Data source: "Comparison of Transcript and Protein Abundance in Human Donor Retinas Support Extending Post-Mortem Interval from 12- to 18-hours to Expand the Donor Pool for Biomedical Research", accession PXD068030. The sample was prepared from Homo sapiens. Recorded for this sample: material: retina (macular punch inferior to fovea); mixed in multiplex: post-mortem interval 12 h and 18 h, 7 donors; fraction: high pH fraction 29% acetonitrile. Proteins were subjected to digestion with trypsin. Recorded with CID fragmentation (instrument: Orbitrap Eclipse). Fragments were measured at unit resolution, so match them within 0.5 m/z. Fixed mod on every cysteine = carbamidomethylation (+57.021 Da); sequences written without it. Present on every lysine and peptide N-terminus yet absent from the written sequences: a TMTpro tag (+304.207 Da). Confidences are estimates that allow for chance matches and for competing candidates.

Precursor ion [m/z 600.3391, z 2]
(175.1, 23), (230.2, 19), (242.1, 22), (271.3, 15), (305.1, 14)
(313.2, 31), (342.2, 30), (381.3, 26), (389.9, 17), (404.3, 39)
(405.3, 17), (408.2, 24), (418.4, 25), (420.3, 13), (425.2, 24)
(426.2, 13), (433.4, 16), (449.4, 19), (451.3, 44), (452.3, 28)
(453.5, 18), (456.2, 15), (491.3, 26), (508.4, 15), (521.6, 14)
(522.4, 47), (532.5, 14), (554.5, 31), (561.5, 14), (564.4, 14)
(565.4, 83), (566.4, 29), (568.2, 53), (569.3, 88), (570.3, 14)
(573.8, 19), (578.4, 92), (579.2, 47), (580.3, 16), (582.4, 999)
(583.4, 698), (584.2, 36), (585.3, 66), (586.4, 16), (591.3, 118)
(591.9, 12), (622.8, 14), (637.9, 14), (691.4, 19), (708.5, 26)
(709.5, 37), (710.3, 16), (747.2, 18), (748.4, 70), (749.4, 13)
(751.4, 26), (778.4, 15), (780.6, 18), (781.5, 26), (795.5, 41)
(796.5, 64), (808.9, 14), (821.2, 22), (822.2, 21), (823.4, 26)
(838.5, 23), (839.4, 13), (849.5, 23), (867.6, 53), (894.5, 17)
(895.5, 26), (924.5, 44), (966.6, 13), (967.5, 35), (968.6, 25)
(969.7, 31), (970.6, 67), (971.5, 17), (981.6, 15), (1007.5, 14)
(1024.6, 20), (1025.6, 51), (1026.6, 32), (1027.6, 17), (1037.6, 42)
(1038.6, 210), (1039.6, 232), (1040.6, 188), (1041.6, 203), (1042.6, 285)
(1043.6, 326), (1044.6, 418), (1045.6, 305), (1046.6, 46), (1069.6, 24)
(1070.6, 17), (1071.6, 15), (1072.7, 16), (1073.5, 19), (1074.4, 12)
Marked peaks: 175.1 (y1 +R); 404.3 (y4 +AGT); 491.3 (y5 +S); 751.4 (y7 +FL); 838.5 (y8 +S); 709.5 (b4); 796.5 (b5 +S); 867.6 (b6 +A); 924.5 (b7 +G); 1025.6 (b8 +T); 578.4 (b3-H2O); 849.5 (b6-H2O); 591.3 (prec-H2O++); 579.2 (b3-H2O isotope); 710.3 (b4 isotope); 839.4 (y8 isotope); 1026.6 (b8 isotope)
Sequence: GSFLSAGTR
Confidence: 90%
Calculated mass: 1198.6631 Da
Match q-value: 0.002
Taxon: Homo sapiens
Neutral mass: 1198.664 Da
Order not fixed by the main ion series: F3-L4